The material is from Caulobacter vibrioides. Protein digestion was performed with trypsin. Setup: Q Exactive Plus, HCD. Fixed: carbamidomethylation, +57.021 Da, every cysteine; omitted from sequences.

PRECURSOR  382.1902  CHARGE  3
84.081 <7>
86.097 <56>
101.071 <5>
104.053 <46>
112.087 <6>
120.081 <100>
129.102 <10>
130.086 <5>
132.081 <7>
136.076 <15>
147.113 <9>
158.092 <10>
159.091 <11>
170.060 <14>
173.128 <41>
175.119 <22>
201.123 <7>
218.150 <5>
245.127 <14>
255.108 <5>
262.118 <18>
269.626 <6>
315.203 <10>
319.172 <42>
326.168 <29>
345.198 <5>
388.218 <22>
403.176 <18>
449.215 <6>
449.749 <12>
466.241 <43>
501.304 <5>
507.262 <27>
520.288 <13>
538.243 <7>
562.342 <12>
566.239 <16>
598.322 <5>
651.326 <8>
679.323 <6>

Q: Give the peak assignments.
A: 175.119: y1, 319.172: y3, 466.241: y4, 449.749: y7^2, 507.262: y8^2, 403.176: b3, 566.239: b4, 679.323: b5, 158.092: y1-17, 245.127: y2-17, 449.215: y4-17, 538.243: a4, 651.326: a5, 86.097: imm(L/I), 104.053: imm(M), 112.087: imm(R-17), 120.081: imm(F), 136.076: imm(Y)

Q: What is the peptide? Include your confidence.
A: MDRYIFGSR
Confidence: 99%
Not ruled out: nothing close

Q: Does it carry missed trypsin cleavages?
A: Total missed: 1 (after R3).

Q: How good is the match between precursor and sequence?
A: Error -0.6 ppm vs. calculated m/z 382.1904.

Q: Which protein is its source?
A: Small ribosomal subunit protein uS2 (rpsB, B8GWS3), residues 29 to 37.

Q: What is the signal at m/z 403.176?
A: mz=403.176; ion=b3; description=the first 3 residues (MDR), charge 1+